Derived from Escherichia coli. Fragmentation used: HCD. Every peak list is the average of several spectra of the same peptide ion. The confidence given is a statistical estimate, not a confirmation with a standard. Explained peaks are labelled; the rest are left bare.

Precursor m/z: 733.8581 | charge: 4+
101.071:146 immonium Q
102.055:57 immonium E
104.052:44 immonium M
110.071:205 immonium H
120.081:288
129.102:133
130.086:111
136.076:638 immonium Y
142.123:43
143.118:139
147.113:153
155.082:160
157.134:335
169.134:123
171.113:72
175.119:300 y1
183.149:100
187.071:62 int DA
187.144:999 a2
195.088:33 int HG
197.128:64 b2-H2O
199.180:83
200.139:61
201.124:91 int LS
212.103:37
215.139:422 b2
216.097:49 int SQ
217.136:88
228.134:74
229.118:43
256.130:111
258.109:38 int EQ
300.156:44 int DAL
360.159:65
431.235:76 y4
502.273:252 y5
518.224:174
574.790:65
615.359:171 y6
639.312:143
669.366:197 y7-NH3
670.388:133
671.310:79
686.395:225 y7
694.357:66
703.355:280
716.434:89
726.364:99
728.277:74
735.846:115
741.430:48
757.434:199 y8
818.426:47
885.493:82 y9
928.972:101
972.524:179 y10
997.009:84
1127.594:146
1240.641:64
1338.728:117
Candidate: TLLM[+15.9949]DEQDHGYALTGDALSQAAIAAANR
Conf.: probable
Monoisotopic mass: 2931.4032 Da; Share of listed intensity explained: 52%; Backbone bonds with an ion: 9 of 27; Protein's organism: Escherichia coli